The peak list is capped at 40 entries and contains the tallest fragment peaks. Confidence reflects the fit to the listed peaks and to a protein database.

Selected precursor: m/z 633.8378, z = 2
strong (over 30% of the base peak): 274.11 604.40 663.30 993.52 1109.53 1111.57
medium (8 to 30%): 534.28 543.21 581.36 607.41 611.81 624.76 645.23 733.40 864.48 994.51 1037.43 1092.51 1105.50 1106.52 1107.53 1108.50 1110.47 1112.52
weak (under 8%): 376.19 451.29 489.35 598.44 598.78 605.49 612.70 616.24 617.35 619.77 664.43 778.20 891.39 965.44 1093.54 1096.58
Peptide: [+304.2071]-ALDEMEVR (confident)
Modifications: a TMTpro tag on the N-terminus; Chemical formula: C47[13C]7H92N12[15N]2O18S; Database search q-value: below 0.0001; From protein: Peptide chain release factor 2 (prfB, A0ABY3WTM0); Position in protein: 108-115; Organism: Streptomyces formicae; Neutral mass: 1265.661 Da
Fragment matches:
274.11: y2
376.19: b1
489.35: b2
534.28: y4
604.40: b3
605.49: b3 M+1
624.76: parent-H2O^2
645.23: y5-H2O
663.30: y5
664.43: y5 M+1
733.40: b4
778.20: y6
864.48: b5
891.39: y7
965.44: a6
993.52: b6
994.51: b6 M+1
1092.51: b7
1093.54: b7 M+1

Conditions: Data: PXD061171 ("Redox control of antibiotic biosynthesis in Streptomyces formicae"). Derived from Streptomyces formicae. Proteins were proteolysed with trypsin. The spectra come from Orbitrap Eclipse, and fragmentation was by CID. Expect fragment mass errors of up to 0.5 m/z.